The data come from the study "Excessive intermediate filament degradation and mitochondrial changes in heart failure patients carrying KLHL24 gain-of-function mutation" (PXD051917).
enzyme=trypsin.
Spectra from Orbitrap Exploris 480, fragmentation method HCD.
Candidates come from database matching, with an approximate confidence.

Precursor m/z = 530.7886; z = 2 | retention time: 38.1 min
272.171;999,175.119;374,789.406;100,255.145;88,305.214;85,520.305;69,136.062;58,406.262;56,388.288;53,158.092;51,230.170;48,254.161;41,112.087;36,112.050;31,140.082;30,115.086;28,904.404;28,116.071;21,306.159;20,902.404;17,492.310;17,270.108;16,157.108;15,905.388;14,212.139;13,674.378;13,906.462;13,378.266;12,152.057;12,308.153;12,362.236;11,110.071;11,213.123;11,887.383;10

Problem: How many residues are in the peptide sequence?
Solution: 7 amino acid residues.

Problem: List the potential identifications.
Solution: [+304.2071]-TNPGDPR (prob. 0.98)

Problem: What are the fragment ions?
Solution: y1+ = 175.12; y2+ = 272.17; b1+ = 406.26; b2+ = 520.31; b4+ = 674.38; b5+ = 789.41; y1-H2O+ = 157.11; y1-NH3+ = 158.09; y2-H2O+ = 254.16; y2-NH3+ = 255.15; a1+ = 378.27; a2+ = 492.31; PGD internal = 270.11; Imm-R-NH3 = 112.09; intact tag = 305.21

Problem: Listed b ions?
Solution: b1, b2, b4 and b5.